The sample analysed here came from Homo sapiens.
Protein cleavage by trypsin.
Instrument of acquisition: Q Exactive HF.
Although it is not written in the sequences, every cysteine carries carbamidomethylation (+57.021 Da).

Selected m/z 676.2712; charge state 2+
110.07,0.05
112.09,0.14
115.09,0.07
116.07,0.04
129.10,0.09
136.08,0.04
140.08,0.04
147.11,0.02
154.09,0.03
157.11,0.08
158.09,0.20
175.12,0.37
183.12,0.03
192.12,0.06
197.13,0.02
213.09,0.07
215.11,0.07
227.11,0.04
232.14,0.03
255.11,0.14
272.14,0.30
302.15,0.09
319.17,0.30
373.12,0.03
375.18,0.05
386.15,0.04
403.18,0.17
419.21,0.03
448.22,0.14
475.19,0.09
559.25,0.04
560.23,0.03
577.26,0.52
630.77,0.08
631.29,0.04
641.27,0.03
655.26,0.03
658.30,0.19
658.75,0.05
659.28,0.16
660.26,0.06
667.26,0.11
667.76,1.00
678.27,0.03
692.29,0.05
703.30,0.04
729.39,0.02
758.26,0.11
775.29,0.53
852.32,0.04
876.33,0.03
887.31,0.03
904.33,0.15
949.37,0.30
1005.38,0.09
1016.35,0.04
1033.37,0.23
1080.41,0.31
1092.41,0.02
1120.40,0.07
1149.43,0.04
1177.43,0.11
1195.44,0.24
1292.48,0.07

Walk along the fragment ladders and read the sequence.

The precursor, m/z 676.2712 with charge state 2+, has neutral mass 1350.528 Da.

y-ion series, C-terminus onward, starting at 19.018 (water plus a proton):
y1 175.12: +156.10 = R
y2 232.14: +57.02 = G
y3 319.17: +87.03 = S
y4 448.22: +129.05 = E
y5 577.26: +129.04 = E
y6 692.29: +115.03 = D
y8 949.37: +257.08 = maybe C(+57.02) + P; order not shown
y9 1080.41: +131.04 = M
y10 1195.44: +115.03 = D
The gap from the last y ion to the whole peptide (MH+) is 156.10, which corresponds to R

b ladder (N-terminus first), start = proton (1.007):
b2 272.14: +271.13 = maybe D + R; order not shown
b3 403.18: +131.04 = M
b5 660.26: +257.08 = maybe C(+57.02) + P; order not shown
b6 775.29: +115.03 = D
b7 904.33: +129.04 = E
b8 1033.37: +129.04 = E
b9 1120.40: +87.03 = S
b10 1177.43: +57.03 = G
Going from the last b ion to the whole peptide (MH+ minus water): 156.09 = R

Together the steps give RDM(257.08 Da)DEESGR, with each open stretch written as its mass.

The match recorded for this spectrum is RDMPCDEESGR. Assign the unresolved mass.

257.08: PC(+57.02), 257.083 by calculation
Peptide mass: 1350.529 Da (calculated).

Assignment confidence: 99%
Explained peaks:
112.09  imm. R-NH3
157.11  y1-H2O
158.09  y1-NH3
175.12  y1
215.11  y2-NH3
232.14  y2
255.11  b2-NH3
272.14  b2
302.15  y3-NH3
319.17  y3
373.12  int PCD
375.18  a3
386.15  b3-NH3
403.18  b3
448.22  y4
475.19  y8(2+)
559.25  y5-H2O
560.23  y5-NH3
577.26  y5
660.26  b5
667.76  precursor-NH3(2+)
692.29  y6
758.26  b6-NH3
775.29  b6
876.33  a7
887.31  b7-NH3
904.33  b7
949.37  y8
1005.38  a8
1016.35  b8-NH3
1033.37  b8
1080.41  y9
1092.41  a9
1120.40  b9
1149.43  a10
1177.43  b10
1195.44  y10